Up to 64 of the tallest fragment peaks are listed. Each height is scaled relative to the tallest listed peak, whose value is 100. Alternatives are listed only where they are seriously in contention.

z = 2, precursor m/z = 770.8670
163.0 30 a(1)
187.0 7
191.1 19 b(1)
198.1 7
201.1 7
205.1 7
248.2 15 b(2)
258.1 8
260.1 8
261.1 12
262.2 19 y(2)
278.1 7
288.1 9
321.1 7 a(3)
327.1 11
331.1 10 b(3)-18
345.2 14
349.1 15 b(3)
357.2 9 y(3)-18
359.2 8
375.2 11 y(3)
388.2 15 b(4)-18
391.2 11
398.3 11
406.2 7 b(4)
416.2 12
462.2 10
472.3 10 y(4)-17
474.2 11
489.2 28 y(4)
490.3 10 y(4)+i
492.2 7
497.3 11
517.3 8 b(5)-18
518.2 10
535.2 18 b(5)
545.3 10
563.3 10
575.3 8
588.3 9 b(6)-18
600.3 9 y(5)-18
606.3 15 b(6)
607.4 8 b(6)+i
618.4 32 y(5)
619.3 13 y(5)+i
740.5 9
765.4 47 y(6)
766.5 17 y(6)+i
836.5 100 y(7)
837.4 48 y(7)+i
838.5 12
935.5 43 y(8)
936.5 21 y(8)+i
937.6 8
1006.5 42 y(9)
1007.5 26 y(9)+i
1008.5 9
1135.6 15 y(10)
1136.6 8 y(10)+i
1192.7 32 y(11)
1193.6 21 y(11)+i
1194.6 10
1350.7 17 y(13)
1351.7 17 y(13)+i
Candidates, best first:
1. [Carbamyl]-FGTGEAVAFENIDK [fairly confident]
Mods: carbamylation on the N-terminus; Chemical formula: C68H101N17O24; Calculated monoisotopic mass: 1539.7205 Da; Explained intensity: 75%; Cleavages seen: 12 of 13; Measured neutral mass: 1539.719 Da; Order taken from the database: D13-K14

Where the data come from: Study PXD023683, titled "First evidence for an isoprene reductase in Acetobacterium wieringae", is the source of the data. Pooled cell aggregates bead-beaten, 30 kDa filter washed, FASP with DTT/iodoacetamide and trypsin; nanoLC C18 30 min gradient, Orbitrap Fusion Lumos positive ESI data-dependent acquisition, label-free. The sample: organism: enrichment culture (Acetobacterium wieringae and Comamonas sp.); material: cells; medium: H2/bicarbonate minimal medium; treatment: no isoprene; time: 10 days. Proteins were proteolysed with trypsin. Spectra were acquired by HCD fragmentation; the instrument was Orbitrap Fusion Lumos. MS2 resolution: low (0.5 m/z tolerance).